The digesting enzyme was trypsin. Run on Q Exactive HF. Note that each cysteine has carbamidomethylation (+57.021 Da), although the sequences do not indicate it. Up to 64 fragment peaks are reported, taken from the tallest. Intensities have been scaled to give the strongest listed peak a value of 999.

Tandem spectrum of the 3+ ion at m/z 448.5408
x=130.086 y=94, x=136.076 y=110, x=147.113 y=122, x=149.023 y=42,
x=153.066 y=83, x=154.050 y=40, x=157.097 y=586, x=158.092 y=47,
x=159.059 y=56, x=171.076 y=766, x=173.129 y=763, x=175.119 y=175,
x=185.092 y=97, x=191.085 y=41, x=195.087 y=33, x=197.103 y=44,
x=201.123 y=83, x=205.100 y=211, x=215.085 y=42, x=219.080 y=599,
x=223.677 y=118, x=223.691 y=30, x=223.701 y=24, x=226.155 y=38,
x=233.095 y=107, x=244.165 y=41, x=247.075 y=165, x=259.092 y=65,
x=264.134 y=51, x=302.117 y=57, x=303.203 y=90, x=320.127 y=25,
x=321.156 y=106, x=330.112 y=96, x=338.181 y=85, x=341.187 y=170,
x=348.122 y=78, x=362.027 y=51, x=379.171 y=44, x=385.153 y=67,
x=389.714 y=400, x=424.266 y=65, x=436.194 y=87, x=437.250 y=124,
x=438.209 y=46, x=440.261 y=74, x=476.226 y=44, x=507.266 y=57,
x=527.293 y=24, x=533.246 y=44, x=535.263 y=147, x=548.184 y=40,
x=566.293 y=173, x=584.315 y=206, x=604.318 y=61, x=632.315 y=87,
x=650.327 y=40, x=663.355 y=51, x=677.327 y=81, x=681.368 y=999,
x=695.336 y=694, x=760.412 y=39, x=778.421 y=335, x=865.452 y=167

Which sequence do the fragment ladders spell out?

Precursor m/z 448.5408, charge 3+, neutral mass 1342.601 Da.

y series | from C-terminus | start H2O + H+ (19.018):
y1 147.113: +128.095 = K
y? 303.203: +156.090 = a gap that fits R, or G + V (order open)
y? 440.261: +137.058 = H
y? 527.293: +87.032 = S
y? 584.315: +57.022 = G
y? 681.368: +97.053 = P
y? 778.421: +97.053 = P
y? 865.452: +87.031 = S
MH+ exceeds the last y ion by 478.16, corresponding to residues not identified by this step

b series, read from the N-terminus, beginning at a proton (1.007):
b2 247.075: +246.068 = a gap that fits D + M (order open)
b3 348.122: +101.047 = T

Joining the ladders at b 348.122 and y 865.452: 131.04 = M

Putting the steps together: [246.068 Da]TMSPPGSH[156.090 Da]K. This is not a full sequence.

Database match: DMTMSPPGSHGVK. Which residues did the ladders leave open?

- DM: calculated 246.067, observed 246.068
- GV: calculated 156.090, observed 156.090
Whole peptide: calculated 1342.601 Da, measured 1342.601.

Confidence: 0.99
Peak identities: 147.113 [y1 +K]; 303.203 [y3 +GV]; 440.261 [y4 +H]; 527.293 [y5 +S]; 584.315 [y6 +G]; 681.368 [y7 +P]; 341.187 [y7++]; 778.421 [y8 +P]; 389.714 [y8++]; 865.452 [y9 +S]; 247.075 [b2 +DM]; 348.122 [b3 +T]; 130.086 [y1-NH3]; 663.355 [y7-H2O]; 760.412 [y8-H2O]; 330.112 [b3-H2O]; 548.184 [b5-H2O]; 219.080 [a2]; 320.127 [a3]; 379.171 [internal-PGSH]; 436.194 [internal-PGSHG]; 476.226 [internal-PPGSH]; 533.246 [internal-PPGSHG]; 535.263 [internal-PGSHGV]